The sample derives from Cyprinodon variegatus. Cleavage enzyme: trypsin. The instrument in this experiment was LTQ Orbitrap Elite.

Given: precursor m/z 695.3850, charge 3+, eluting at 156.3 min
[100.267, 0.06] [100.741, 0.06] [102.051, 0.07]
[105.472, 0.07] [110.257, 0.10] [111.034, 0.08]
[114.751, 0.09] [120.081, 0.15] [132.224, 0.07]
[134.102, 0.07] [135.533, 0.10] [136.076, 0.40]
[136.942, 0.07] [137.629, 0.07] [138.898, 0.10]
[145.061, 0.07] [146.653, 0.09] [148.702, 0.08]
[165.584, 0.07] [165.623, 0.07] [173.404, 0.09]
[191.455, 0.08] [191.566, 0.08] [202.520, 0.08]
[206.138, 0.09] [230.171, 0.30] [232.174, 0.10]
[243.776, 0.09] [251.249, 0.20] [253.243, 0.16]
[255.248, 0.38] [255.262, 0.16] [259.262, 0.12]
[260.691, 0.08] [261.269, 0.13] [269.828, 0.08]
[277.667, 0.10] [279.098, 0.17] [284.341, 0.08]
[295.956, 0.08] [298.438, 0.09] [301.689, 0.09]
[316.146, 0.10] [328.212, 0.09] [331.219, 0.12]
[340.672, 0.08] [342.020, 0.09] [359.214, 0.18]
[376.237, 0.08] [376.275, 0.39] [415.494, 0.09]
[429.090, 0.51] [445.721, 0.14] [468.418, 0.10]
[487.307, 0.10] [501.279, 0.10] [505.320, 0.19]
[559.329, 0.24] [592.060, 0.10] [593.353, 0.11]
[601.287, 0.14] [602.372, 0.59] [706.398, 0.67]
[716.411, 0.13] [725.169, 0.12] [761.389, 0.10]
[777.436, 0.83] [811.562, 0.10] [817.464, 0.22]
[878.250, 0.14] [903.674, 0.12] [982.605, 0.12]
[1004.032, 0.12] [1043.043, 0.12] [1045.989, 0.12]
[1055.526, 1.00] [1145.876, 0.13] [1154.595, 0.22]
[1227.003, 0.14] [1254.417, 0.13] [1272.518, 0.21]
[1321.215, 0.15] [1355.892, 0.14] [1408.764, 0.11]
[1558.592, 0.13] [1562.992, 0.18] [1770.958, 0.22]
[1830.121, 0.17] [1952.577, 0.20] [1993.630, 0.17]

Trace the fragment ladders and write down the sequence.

The precursor ion (m/z 695.3850, charge 3+) has a neutral mass of 2083.133 Da.

y series from the C-terminal end, starting value H2O + H+ (19.018):
y1 376.275: +357.257 = K(+229.16)
y2 505.320: +129.045 = E
y3 602.372: +97.052 = P
y4 716.411: +114.039 = N
y5 817.464: +101.053 = T
Last y ion to MH+: 1266.68 = residues not identified by this step

Stepping through the b ions from the N-terminus, beginning from a proton (1.007):
b1 359.214: +358.207 = E with the terminal +229.16
b3 559.329: +200.115 = a gap that fits L/I + S, or T + V (order open)
b4 706.398: +147.069 = F
b5 777.436: +71.038 = A
b7 1055.526: +278.090 = a gap that fits D + Y, or F + M, or M + M(+15.99) (order open)
b8 1154.595: +99.069 = V

Joining the ladders at b 1154.595 and y 817.464: 113.09 = L/I

Sequence with mass gaps: (tmt)-E<200.115>FA<278.090>VLTNPEK(tmt). I and L are not distinguished.

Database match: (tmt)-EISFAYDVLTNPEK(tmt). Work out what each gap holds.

200.115 Da is IS, whose residues add up to 200.116.
278.090 Da is YD, whose residues add up to 278.090.
The peptide's calculated mass is 2083.124 Da.

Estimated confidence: 99%
Marked peaks:
120.08,imm. F
136.08,imm. Y
230.17,whole tag
301.69,y3^2+
331.22,a1
359.21,b1
376.28,y1
487.31,y2-H2O
505.32,y2
559.33,b3
602.37,y3
706.40,b4
716.41,y4
777.44,b5
817.46,y5
1055.53,b7
1154.60,b8